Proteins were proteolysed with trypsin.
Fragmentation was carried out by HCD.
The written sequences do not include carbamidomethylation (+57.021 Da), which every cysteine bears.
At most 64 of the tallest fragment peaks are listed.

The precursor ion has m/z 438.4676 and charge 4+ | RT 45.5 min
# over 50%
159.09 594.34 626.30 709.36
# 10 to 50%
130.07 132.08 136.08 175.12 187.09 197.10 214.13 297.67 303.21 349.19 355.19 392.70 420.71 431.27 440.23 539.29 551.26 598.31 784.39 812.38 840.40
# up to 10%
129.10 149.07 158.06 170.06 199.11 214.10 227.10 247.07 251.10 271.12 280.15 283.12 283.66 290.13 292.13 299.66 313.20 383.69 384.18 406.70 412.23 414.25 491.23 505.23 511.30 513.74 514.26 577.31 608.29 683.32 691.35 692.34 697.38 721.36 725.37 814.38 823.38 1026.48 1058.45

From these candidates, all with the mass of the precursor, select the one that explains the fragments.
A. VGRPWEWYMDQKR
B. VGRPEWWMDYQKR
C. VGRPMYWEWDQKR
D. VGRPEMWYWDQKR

Final answer: B, VGRPEWWMDYQKR.

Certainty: 0.99
Peak identities: {"129.10": "a2", "136.08": "Imm-Y", "159.09": "Imm-W", "175.12": "y1", "199.11": "PE-CO internal", "214.13": "GR internal", "227.10": "PE internal", "247.07": "MD internal", "292.13": "YQ internal", "297.67": "y4 2+", "303.21": "y2", "313.20": "b3", "355.19": "y5 2+", "414.25": "y3-NH3", "420.71": "y6 2+", "431.27": "y3", "440.23": "GRPE internal", "505.23": "y7-NH3 2+", "511.30": "a5", "513.74": "y7 2+", "539.29": "b5", "551.26": "y12 3+", "577.31": "y4-NH3", "594.34": "y4", "691.35": "y5-H2O", "692.34": "y5-NH3", "697.38": "a6", "709.36": "y5", "725.37": "b6", "823.38": "y6-NH3", "840.40": "y6", "1026.48": "y7"}